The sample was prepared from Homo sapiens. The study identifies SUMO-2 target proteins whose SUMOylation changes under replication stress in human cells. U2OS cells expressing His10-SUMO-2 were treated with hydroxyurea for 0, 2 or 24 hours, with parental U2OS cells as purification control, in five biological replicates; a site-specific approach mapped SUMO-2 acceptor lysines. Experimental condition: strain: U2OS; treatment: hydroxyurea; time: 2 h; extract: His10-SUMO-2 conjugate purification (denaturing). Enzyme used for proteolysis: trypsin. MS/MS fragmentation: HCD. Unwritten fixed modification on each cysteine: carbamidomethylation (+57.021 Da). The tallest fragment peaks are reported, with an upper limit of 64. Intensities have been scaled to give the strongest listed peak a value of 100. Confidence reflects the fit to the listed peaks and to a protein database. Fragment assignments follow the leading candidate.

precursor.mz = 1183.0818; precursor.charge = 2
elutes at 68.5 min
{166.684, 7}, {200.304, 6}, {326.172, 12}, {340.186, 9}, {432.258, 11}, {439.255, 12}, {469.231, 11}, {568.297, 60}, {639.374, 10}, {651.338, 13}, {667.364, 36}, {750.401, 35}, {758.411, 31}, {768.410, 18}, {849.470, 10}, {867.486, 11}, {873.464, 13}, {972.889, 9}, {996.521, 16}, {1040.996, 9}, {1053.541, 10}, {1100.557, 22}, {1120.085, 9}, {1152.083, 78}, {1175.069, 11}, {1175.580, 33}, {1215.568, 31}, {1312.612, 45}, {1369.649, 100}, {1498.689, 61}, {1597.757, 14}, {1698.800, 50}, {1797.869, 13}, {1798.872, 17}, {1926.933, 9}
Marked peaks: y4 432.258, y7 +PQT 758.411, y10 +NNN 1100.557, y11 +N[+0.9840] 1215.568, y12 +P 1312.612, y13 +G 1369.649, y14 +E 1498.689, y15 +V 1597.757, y16 +T 1698.800, y17 +V 1797.869, y18 +E 1926.933, b3 +VPE 326.172, b4 +I 439.255, b5 +E 568.297, b6 +V 667.364, b7 +T 768.410, b8 +V 867.486, b9 +E 996.521, b10 +G 1053.541, b7-H2O 750.401, b8-H2O 849.470, a6 639.374, internal PEI 340.186, internal PEIE 469.231, y17 isotope 1798.872
Interpretation: VPEIEVTVEGPN[+0.9840]NNNPQTSAVR
Probability: 0.80
Lower-ranked matches: VPEIEVTVEGPNNNN[+0.9840]PQTSAVR [0.05]; VPEIEVTVEGPNNN[+0.9840]NPQTSAVR [0.05]
The site of the modification is ambiguous.
From protein: General transcription factor II-I (GTF2I, P78347)
Protein positions: 681-702